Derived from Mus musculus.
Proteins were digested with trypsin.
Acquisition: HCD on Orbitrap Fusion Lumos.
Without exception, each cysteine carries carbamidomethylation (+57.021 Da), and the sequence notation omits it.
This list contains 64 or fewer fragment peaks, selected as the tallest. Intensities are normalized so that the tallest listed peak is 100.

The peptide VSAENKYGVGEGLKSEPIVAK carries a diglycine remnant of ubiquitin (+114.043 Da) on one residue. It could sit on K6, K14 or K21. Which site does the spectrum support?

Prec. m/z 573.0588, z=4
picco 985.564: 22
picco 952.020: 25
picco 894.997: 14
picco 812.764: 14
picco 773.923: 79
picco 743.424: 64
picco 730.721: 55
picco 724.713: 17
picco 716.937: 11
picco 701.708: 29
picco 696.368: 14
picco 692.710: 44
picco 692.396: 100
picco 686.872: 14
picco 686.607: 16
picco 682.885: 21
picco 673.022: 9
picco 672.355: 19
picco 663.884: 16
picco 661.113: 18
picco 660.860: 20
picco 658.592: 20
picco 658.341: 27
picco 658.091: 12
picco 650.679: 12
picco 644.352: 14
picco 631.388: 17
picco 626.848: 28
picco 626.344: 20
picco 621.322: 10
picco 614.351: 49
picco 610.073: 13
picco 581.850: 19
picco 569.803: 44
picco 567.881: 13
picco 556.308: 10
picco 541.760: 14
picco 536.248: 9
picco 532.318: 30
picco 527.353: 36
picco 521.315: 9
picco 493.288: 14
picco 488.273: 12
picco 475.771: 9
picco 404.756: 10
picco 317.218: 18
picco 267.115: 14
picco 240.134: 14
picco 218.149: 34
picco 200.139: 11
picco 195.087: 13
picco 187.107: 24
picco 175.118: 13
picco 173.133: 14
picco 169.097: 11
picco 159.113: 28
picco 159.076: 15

Fits K6, not K14: y12(2+) at 614.351, y14(2+) at 692.396 and y15(2+) at 773.923. The site that agrees with y14(2+) at 692.396, y7 at 743.424 and y15(2+) at 773.923 is K6 and not K21. The site of modification is K6; the peptide is VSAENK[GG]YGVGEGLKSEPIVAK.

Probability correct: 99%
Matched peaks:
y2: 218.149
y3: 317.218
y3(2+): 159.113
y5: 527.353
y7: 743.424
y10(2+): 521.315
y12(2+): 614.351
y13(2+): 663.884
y14(2+): 692.396
y15(2+): 773.923
y16(2+): 894.997
y17(2+): 952.020
y19(3+): 701.708
y20(3+): 730.721
b2: 187.107
b18(3+): 658.341
y2-18: 200.139
b2-18: 169.097
b3-18: 240.134
internal-SA: 159.076